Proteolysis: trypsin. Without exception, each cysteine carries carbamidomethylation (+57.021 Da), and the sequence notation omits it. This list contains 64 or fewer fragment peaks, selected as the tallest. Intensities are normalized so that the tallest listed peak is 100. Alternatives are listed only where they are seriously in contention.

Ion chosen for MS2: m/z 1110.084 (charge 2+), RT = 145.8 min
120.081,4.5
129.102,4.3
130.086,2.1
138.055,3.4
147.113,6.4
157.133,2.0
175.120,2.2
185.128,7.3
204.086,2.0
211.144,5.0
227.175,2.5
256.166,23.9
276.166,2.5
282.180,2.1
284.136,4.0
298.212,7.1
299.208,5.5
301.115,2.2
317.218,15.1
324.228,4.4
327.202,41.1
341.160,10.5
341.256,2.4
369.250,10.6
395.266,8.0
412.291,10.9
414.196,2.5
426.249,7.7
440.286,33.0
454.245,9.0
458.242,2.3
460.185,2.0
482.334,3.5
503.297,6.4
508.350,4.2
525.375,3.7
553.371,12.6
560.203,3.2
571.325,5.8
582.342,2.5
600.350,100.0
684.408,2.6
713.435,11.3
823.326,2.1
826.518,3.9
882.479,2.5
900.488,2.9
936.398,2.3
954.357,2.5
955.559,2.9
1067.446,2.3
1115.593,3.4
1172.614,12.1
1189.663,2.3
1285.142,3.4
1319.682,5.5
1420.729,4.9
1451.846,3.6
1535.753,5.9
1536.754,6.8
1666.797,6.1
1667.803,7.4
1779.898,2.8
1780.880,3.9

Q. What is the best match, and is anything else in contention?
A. AAIALLMDTFGCELLPWGIK
Confidence: confident
Other possibilities: none

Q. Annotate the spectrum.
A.
immonium F: 120.081
y1-H2O: 129.102
y1-NH3: 130.086
y1: 147.113
internal AI-CO: 157.133
internal AI: 185.128
internal LP: 211.144
internal LL: 227.175
b3: 256.166
internal IAL: 298.212
y3-H2O: 299.208
y3: 317.218
internal LLP: 324.228
b4: 327.202
internal PWG: 341.160
internal AIAL: 369.250
a5: 412.291
b5: 440.286
internal LPWG: 454.245
internal GCEL: 460.185
y4: 503.297
a6: 525.375
b6: 553.371
y5: 600.350
b7: 684.408
y6: 713.435
y7: 826.518
b9-H2O: 882.479
b9: 900.488
y8: 955.559
y9: 1115.593
y10: 1172.614
y11: 1319.682
y12: 1420.729
y13: 1535.753
y13 13C: 1536.754
y14: 1666.797
y14 13C: 1667.803

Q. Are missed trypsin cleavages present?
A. The peptide contains none.